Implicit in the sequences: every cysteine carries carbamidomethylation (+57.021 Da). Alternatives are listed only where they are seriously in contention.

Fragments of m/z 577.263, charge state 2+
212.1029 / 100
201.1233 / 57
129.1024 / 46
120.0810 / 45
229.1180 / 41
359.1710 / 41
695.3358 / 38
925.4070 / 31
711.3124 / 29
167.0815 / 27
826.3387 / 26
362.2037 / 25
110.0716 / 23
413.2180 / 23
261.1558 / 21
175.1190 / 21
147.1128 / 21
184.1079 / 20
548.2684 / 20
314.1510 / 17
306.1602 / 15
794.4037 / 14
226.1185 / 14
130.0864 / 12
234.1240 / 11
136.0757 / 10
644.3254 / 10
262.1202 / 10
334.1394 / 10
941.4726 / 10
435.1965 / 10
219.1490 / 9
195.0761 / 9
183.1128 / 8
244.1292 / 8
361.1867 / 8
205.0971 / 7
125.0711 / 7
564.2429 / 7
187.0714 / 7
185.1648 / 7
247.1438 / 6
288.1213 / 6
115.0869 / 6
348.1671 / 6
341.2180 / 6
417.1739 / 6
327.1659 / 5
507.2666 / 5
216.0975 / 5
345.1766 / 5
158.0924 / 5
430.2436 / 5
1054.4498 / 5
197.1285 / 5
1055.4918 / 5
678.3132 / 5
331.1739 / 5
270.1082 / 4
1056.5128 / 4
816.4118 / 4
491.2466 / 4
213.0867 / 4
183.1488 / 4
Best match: VEVDFEEMR
Match probability: 99%
Alternatives: none
PTMs: none; Molecular formula: C49H76N12O18S; Backbone bonds with an ion: 7 of 8; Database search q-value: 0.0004; Measured neutral mass: 1152.511 Da
Fragment assignments: 120.0810 -> imm F | 158.0924 -> y1-NH3 | 175.1190 -> y1 | 201.1233 -> a2 | 229.1180 -> b2 | 306.1602 -> y2 | 564.2429 -> y4 | 711.3124 -> y5 | 826.3387 -> y6 | 925.4070 -> y7 | 1054.4498 -> y8

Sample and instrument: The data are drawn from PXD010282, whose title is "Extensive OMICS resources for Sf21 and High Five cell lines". The study's record names Spodoptera frugiperda and Trichoplusia ni. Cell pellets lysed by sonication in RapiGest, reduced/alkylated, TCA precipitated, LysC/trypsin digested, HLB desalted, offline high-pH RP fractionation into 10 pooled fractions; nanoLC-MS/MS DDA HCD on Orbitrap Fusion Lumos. The sample: strain: Sf21; material: cells; extract: tryptic peptides, high pH reversed-phase prefractionated; method: MaxQuant Andromeda peak list, HCD FTMS. Cleaved with trypsin. The peak lists were processed by MaxQuant, which moves fragments of known charge to their 1+ m/z.